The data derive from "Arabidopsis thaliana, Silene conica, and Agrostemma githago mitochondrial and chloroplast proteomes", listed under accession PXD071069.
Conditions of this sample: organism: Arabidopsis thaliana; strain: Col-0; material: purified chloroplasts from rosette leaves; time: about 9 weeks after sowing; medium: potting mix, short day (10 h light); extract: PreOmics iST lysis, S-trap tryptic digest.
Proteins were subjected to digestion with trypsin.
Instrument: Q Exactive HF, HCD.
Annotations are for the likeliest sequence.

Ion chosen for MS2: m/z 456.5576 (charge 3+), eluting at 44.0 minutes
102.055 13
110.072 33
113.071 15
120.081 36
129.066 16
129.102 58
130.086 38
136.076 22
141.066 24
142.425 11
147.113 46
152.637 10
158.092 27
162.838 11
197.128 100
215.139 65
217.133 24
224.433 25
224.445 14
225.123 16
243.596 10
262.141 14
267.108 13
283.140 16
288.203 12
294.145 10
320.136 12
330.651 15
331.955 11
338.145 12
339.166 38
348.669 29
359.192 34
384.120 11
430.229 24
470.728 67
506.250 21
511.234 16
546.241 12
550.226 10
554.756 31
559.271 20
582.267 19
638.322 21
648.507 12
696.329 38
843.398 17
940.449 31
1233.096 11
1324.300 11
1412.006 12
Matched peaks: y1 +K = 147.113 | y2 +D = 262.141 | y3 +P = 359.192 | y4 +A = 430.229 | y5 +E = 559.271 | y6 +H = 696.329 | y6^2+ = 348.669 | y7 +F = 843.398 | y8 +P = 940.449 | y8^2+ = 470.728 | y9^2+ +A = 506.250 | y1-H2O = 129.102 | y1-NH3 = 130.086 | y10-NH3^2+ = 554.756 | b2-H2O = 225.123 | b3-H2O = 339.166 | a1 = 102.055 | a2 = 215.139 | HE internal = 267.108 | NAP internal = 283.140 | HEA-H2O internal = 320.136 | HEA internal = 338.145 | PFHEA internal = 582.267 | immonium H = 110.072 | immonium F = 120.081
Rank 1: ELNAPFHEAPDK
ID confidence: confident
Close rivals: none
Elemental formula: C61H90N16O20
Matched intensity: 61%
Backbone bonds with an ion: 9 of 11
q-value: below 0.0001
Neutral mass: 1366.651 Da
Order taken from the database: E1-N3